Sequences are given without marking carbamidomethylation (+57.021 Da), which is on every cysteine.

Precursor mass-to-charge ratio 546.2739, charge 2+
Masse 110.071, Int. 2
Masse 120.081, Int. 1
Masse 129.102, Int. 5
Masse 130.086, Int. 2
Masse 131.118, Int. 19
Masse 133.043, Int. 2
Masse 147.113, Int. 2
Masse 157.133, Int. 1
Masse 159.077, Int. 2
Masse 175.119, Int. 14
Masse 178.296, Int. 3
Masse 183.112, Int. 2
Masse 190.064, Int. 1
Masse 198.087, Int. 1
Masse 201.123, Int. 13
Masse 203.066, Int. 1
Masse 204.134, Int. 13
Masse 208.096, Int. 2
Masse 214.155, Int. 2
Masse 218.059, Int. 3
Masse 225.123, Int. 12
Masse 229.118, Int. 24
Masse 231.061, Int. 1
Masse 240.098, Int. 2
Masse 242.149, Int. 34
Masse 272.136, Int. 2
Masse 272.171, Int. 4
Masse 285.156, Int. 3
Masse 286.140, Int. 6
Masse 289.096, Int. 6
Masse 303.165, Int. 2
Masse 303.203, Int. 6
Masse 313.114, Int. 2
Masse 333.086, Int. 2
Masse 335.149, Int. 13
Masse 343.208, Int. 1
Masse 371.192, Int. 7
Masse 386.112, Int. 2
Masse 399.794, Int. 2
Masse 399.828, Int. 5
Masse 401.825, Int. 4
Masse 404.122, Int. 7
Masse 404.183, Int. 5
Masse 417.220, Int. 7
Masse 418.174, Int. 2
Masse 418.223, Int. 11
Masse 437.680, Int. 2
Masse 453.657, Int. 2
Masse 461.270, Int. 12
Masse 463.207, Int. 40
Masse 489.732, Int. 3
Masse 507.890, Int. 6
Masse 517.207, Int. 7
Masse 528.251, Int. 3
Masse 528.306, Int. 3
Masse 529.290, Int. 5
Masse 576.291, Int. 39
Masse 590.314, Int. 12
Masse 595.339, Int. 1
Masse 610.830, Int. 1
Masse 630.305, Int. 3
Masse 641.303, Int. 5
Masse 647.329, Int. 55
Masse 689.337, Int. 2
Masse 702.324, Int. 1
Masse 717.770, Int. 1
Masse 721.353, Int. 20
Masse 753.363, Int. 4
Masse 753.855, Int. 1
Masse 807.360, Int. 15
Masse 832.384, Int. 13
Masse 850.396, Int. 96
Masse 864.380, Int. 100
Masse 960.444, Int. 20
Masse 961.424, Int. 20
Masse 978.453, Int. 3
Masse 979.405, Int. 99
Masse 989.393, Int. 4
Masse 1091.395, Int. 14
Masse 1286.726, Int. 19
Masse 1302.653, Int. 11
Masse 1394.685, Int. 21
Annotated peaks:
- 147.113: y1
- 204.134: y2
- 461.270: y5
- 590.314: y6
- 721.353: y7
- 850.396: y8
- 978.453: y10
- 489.732: y10++
- 242.149: b3
- 371.192: b4
- 129.102: y1-H2O
- 130.086: y1-NH3
- 832.384: y8-H2O
- 960.444: y10-H2O
- 961.424: y10-NH3
- 214.155: a3
Candidate sequences: {"LGAEMESLGGK": 0.99}
Modifications: none | Molecular formula: C45H78N12O17S | Calculated monoisotopic mass: 1090.5329 Da | Bonds covered: 7 of 10 | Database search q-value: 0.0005 | Protein: Receptor-type tyrosine-protein phosphatase beta (PTPRB, P23467) | Position in protein: 1548-1558 | Measured neutral mass: 1090.533 Da

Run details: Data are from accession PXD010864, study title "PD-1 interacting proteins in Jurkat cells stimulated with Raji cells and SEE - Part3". Biological source: Homo sapiens. Recorded for this sample: strain: Jurkat T cells with Raji B cells; material: cell lysate; extract: Strep-Tactin affinity purification of PD-1 complexes. The protein sample was treated with trypsin for digestion. Mass spectrometer used: Orbitrap Fusion Lumos. Fragments with a clear isotope pattern were recalculated as singly charged ions.